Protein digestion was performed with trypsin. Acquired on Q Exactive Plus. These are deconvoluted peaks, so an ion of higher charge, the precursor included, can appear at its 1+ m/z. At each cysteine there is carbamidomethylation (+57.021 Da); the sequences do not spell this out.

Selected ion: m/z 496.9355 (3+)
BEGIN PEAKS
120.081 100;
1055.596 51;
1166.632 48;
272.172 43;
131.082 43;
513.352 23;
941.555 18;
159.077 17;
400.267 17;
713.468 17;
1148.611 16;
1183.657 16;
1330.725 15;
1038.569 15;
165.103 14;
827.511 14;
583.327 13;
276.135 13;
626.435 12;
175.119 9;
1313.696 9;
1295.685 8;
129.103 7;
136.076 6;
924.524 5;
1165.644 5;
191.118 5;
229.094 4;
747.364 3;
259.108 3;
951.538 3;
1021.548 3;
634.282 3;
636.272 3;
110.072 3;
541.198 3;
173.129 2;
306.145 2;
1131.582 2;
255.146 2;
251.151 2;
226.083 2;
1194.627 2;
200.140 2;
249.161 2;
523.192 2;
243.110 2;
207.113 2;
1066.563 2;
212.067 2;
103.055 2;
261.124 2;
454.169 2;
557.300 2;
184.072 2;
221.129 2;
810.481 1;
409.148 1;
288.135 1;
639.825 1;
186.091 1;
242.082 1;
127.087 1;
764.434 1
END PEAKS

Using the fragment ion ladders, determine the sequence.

The precursor appears at m/z 496.9355 with charge 3+; its neutral mass is 1487.785 Da.

In the y series, reading runs from the C-terminus and begins at water plus a proton (19.018):
y1 175.119: +156.101 = R
y2 272.172: +97.053 = P
y3 400.267: +128.095 = K
y4 513.352: +113.085 = L/I
y5 626.435: +113.083 = L/I
y6 713.468: +87.033 = S
y7 827.511: +114.043 = N
y8 941.555: +114.044 = N
y9 1055.596: +114.041 = N
y10 1183.657: +128.061 = Q
y11 1330.725: +147.068 = F
Taking the last y ion from MH+ leaves 158.07 = a gap, perhaps A + S, or G + T

The b ions, taken from the N-terminus, build up from a proton (1.007):
b2 159.077: +158.070 = a gap, perhaps A + S, or G + T
b3 306.145: +147.068 = F

These singly charged ions give only part of the sequence: (158.070 Da)FQNNNSLLKPR. Any L could be I.

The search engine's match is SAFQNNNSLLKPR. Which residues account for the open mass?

SA accounts for the 158.070 gap (calc. 158.069).
The peptide's calculated mass is 1487.784 Da.

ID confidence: secure
Marked peaks: 120.081 (imm(F)); 1055.596 (y9); 1166.632 (y10-17); 272.172 (y2); 131.082 (a2); 513.352 (y4); 941.555 (y8); 159.077 (b2); 400.267 (y3); 713.468 (y6); 1183.657 (y10); 1330.725 (y11); 1038.569 (y9-17); 827.511 (y7); 583.327 (y10-18^2); 276.135 (internal-FQ); 626.435 (y5); 175.119 (y1); 1313.696 (y11-17); 924.524 (y8-17); 1165.644 (y10-18); 229.094 (internal-NN); 306.145 (b3); 255.146 (y2-17); 243.110 (internal-QN); 810.481 (y7-17); 288.135 (b3-18)